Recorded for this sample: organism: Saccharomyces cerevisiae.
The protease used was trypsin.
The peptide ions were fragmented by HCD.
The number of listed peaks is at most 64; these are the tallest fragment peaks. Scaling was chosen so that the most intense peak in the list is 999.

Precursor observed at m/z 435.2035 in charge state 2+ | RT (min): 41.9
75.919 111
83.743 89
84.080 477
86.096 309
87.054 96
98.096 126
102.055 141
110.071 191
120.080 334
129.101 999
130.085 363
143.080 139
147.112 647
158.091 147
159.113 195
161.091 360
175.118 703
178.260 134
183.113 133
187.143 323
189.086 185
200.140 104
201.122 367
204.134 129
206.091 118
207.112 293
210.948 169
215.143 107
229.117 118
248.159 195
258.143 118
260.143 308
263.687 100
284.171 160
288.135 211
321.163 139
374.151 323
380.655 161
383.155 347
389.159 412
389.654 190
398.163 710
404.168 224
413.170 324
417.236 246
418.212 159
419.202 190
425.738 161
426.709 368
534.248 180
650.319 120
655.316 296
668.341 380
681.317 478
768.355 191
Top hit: TSFENSGK
Reliability: 98%
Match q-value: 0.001; Observed mass: 868.392 Da; Order taken from the database: E4-S6
Peak assignments:
mz,ion
84.080,Imm-K-NH3
87.054,Imm-N
102.055,Imm-E
120.080,Imm-F
129.101,y1-H2O
130.085,y1-NH3
147.112,y1
161.091,a2
189.086,b2
204.134,y2
534.248,y5
681.317,y6
768.355,y7